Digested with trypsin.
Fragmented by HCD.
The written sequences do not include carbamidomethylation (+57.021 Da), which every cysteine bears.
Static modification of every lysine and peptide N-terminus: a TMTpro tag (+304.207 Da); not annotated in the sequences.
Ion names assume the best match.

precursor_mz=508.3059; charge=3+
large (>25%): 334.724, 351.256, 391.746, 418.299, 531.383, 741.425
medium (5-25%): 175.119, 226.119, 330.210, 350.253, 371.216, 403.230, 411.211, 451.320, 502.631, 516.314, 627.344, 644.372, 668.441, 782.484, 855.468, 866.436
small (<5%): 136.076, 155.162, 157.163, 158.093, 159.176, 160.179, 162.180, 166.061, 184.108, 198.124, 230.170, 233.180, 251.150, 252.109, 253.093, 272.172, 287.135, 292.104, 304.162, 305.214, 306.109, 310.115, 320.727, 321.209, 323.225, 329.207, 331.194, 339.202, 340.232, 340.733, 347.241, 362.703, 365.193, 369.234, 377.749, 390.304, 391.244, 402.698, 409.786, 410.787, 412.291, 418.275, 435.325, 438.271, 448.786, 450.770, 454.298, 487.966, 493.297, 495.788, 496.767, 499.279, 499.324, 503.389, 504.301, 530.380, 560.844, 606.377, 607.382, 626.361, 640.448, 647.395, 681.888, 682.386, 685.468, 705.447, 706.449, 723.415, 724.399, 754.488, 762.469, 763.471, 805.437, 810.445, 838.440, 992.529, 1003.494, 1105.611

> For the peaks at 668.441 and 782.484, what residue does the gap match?
Between the peaks lies a gap of 114.043, matching asparagine (N), for which the residue mass is 114.043.

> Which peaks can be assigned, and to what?
y1	175.119
y2	304.162
y3	403.230
y4	516.314
y5	644.372
y6	741.425
y6^2	371.216
y7	855.468
y8	992.529
y8^2	496.767
y9	1105.611
b1	418.299
b2	531.383
b3	668.441
b3^2	334.724
b4	782.484
b4^2	391.746
b6^2	504.301
b7^2	560.844
y1-NH3	158.093
y2-NH3	287.135
y5-H2O	626.361
y5-NH3	627.344
y6-H2O	723.415
y6-NH3	724.399
y6-NH3^2	362.703
y7-NH3	838.440
b6-NH3^2	495.788
a1	390.304
a2	503.389
a3	640.448
a4	754.488
precursor-NH3^3	502.631
internal PQ-CO	198.124
internal PQ	226.119
internal LH	251.150
internal HN	252.109
internal PQL	339.202
internal LHN	365.193
internal PQLV	438.271
whole tag	305.214

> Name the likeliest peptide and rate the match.
LLHNPQLVER
Estimated confidence: secure
Could also be: none

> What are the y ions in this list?
y1, y2, y3, y4, y5, y6, y7, y8 and y9.

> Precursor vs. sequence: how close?
Expected m/z 508.3057; deviation +0.4 ppm.